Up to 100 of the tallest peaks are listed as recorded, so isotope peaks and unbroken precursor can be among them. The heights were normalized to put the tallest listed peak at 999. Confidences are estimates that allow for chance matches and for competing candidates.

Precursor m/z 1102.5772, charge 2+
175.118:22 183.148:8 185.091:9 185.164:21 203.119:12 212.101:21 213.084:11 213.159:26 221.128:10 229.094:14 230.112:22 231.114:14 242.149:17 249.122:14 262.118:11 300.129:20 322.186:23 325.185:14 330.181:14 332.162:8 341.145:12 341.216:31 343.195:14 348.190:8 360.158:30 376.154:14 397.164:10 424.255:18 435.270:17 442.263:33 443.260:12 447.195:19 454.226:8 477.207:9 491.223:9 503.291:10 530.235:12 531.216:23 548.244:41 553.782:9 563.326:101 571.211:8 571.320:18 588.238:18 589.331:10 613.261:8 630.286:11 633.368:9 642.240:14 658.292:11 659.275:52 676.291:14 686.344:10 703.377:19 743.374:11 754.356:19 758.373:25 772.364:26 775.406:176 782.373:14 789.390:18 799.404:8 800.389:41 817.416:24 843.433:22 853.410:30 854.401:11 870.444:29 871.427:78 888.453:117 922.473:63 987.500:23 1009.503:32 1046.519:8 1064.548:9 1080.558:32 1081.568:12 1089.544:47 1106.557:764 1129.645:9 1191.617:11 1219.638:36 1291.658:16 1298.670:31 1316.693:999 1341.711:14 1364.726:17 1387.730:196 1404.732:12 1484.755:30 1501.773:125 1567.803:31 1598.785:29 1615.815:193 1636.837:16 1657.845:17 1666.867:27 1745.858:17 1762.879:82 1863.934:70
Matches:
- VLQTFNNAPIPSFPDQLFR [0.99]
Calculated monoisotopic mass: 2203.1426 Da
Mass error: -1.2 ppm
Explained intensity: 82%
Backbone bonds with an ion: 16 of 18
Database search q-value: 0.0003
Measured neutral mass: 2203.140 Da
Peak identities:
y1 175.118
int(PS) 185.091
a2 185.164
int(QT-H2O) 212.101
int(PD) 213.084
b2 213.159
int(TF-CO) 221.128
int(QT) 230.112
int(LQ) 242.149
int(TF) 249.122
int(FN) 262.118
int(NNA) 300.129
y2 322.186
int(LQT-H2O) 325.185
int(PSF) 332.162
int(PDQ) 341.145
b3 341.216
int(LQT) 343.195
b4-H2O 424.255
y3 435.270
b4 442.263
int(FNNA) 447.195
int(PDQL) 454.226
int(TFNN) 477.207
int(QTFN) 491.223
y9²⁺ 553.782
y4 563.326
b5-H2O 571.320
b5 589.331
b6-NH3 686.344
b6 703.377
y6-NH3 758.373
y6 775.406
b7-H2O 799.404
b7-NH3 800.389
b7 817.416
b8-H2O 870.444
b8-NH3 871.427
b8 888.453
y7 922.473
y17-H2O²⁺ 987.500
y8 1009.503
y9 1106.557
y10 1219.638
y11 1316.693
y12 1387.730
y13-NH3 1484.755
y13 1501.773
y14-NH3 1598.785
y14 1615.815
y15-NH3 1745.858
y15 1762.879
y16 1863.934

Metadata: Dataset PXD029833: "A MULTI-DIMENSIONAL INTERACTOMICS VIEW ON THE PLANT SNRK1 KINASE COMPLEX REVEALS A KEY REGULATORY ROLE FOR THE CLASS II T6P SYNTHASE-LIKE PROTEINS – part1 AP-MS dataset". Sampled organism(s): Arabidopsis thaliana. Digestion protease: trypsin.